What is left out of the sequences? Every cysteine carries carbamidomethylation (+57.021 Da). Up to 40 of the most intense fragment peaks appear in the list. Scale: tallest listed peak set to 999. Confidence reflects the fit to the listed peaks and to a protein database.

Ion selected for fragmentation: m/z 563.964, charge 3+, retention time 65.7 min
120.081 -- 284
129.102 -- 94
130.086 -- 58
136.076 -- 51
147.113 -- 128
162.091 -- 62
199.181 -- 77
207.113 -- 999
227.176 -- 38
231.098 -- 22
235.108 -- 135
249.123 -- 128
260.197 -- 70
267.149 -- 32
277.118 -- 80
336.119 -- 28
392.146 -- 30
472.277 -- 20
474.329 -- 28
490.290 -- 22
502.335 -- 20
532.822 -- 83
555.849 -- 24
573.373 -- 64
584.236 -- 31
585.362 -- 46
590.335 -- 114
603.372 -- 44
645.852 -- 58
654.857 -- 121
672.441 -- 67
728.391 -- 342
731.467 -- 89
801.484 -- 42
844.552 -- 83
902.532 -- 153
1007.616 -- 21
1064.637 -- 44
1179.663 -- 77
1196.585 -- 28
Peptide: SFFEDGYIKETLLK
Assignment confidence: near certain
Runners-up: none close
Modifications: none; Chemical formula: C80H120N16O24; Intensity explained: 86%; Species: Sulfurospirillum multivorans; Neutral mass: 1688.870 Da; Order taken from the database: S1-F2, T11-L12
Fragment annotation:
y1	147.113
y2	260.197
y4	474.329
y5	603.372
y6	731.467
y7	844.552
y8	1007.616
y9	1064.637
y9++	532.822
y10	1179.663
y10++	590.335
y11++	654.857
y12++	728.391
b2	235.108
y1-H2O	129.102
y1-NH3	130.086
y5-H2O	585.362
y11-H2O++	645.852
a2	207.113
int(LL-CO)	199.181
int(LL)	227.176
int(ET)	231.098
int(FE-CO)	249.123
int(FE)	277.118
int(DGY)	336.119
int(FED)	392.146
int(IKET)	472.277
immonium F	120.081
immonium Y	136.076

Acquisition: Species in the dataset: Sulfurospirillum multivorans and Sulfurospirillum cavolei NBRC 109482. Enzyme used for proteolysis: trypsin. The mass spectrometer used was Orbitrap Fusion, with HCD as the fragmentation method.